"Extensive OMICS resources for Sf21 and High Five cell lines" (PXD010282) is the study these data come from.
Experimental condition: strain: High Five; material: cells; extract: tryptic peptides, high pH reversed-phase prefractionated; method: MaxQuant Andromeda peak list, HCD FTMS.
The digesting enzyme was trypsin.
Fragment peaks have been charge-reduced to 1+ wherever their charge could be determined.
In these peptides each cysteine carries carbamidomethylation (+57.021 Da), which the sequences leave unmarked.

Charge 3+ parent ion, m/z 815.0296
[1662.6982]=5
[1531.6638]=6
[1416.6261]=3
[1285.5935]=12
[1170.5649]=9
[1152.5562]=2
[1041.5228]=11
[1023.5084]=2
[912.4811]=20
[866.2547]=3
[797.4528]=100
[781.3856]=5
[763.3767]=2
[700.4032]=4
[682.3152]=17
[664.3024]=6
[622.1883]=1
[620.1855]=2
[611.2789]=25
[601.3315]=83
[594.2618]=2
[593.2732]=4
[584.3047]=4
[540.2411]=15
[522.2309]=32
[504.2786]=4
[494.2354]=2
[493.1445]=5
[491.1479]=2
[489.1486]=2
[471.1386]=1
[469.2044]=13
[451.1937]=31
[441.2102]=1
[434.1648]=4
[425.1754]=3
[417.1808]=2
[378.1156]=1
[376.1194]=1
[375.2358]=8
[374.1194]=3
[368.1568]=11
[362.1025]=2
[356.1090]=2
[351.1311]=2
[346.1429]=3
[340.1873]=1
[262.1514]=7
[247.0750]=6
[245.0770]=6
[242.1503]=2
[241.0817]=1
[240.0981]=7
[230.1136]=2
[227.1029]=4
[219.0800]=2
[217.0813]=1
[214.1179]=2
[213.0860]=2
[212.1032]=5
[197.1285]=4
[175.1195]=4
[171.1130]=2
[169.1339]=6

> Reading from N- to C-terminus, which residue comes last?
R (arginine).

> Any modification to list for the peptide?
Affirmative: cyclisation to pyroglutamate on the N-terminus.

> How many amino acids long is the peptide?
Its length is 22 residues.

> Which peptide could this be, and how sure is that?
(-17.03)-QQQTAAAVMDMDEEDPVPEISR (confidence 0.99)

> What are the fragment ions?
169.1339,PV-CO internal
171.1130,AV internal
175.1195,y1
197.1285,PV internal
212.1032,a2
213.0860,DP internal
214.1179,AAA internal
217.0813,DE-CO internal
219.0800,MD-CO internal
227.1029,PE internal
230.1136,QT internal
240.0981,b2
242.1503,AAV internal
245.0770,DE internal
247.0750,MD internal
262.1514,y2
340.1873,PEI internal
346.1429,VMD internal
351.1311,b3-NH3
356.1090,DEE-H2O internal
362.1025,DMD internal
368.1568,b3
374.1194,DEE internal
375.2358,y3
376.1194,MDE internal
378.1156,MDM internal
417.1808,AVMD internal
441.2102,a4
451.1937,b4-H2O
469.2044,b4
489.1486,DEED internal
491.1479,DMDE internal
493.1445,MDMD internal
504.2786,y4
522.2309,b5-H2O
540.2411,b5
584.3047,y5-NH3
593.2732,b6-H2O
601.3315,y5
611.2789,b6
664.3024,b7-H2O
682.3152,b7
700.4032,y6
763.3767,b8-H2O
781.3856,b8
797.4528,y7
912.4811,y8
1023.5084,y9-H2O
1041.5228,y9
1152.5562,y10-H2O
1170.5649,y10
1285.5935,y11
1416.6261,y12
1531.6638,y13
1662.6982,y14

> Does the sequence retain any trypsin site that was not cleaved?
Missed cleavages: none.

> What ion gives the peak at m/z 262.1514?
The annotation at m/z 262.1514 is y2, which stands for the last 2 residues (SR), charge 1+.

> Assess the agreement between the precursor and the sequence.
A theoretical m/z of 815.0299 puts the error at -0.4 ppm.